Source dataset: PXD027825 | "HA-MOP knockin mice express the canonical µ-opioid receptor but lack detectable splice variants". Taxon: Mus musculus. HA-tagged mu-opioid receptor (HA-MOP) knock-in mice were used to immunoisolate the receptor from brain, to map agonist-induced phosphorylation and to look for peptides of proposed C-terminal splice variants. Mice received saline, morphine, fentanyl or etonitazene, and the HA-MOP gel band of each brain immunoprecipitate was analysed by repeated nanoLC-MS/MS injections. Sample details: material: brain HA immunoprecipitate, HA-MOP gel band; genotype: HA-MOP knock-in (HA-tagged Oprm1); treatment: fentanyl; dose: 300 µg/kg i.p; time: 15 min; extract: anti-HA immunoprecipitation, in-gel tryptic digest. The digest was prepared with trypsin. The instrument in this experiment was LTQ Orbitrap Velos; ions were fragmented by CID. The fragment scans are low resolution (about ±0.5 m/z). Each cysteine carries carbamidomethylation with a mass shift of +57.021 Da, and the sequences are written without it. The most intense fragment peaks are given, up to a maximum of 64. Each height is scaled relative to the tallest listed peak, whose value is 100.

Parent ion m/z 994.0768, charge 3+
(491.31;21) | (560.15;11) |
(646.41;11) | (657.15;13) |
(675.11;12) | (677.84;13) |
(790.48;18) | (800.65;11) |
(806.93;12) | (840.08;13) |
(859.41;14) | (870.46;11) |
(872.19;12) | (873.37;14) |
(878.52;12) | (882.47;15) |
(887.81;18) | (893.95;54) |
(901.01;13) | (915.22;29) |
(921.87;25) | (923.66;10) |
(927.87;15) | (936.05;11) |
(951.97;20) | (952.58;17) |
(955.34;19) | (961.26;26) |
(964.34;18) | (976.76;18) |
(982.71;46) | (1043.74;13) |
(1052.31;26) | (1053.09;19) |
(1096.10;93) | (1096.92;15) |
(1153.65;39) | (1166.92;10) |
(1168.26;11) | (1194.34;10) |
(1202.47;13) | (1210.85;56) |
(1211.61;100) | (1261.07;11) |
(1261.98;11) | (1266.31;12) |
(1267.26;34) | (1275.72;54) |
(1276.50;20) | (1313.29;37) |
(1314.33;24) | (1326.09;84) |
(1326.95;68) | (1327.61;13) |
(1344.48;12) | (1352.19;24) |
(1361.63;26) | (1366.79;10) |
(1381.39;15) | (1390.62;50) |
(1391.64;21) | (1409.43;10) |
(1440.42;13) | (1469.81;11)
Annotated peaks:
* 560.15 = b5+
* 646.41 = y6+
* 675.11 = b6+
* 677.84 = y12++
* 790.48 = b7+
* 859.41 = b8-H2O+
* 882.47 = y8+
* 893.95 = y16++
* 961.26 = y26+++
* 1052.31 = y19++
* 1096.10 = y20++
* 1153.65 = y21++
* 1168.26 = b21++
* 1194.34 = b11+
* 1210.85 = y22++
* 1211.61 = y11+
* 1275.72 = y23++
* 1326.09 = y24++
* 1352.19 = b25-H2O++
* 1390.62 = y25++
* 1469.81 = y13+
Sequence: VTETEDDSDSDSDDDE(+14.02)DDVHVTIGDIK (favoured); else VTETEDDSDSDSDDDED(+14.02)DVHVTIGDIK (outside chance); else VTETEDDSDSDSDDDEDD(+14.02)VHVTIGDIK (outside chance); else VTETEDDSDSDSDDD(+14.02)EDDVHVTIGDIK (outside chance)
Too few site-determining ions to place the modification firmly.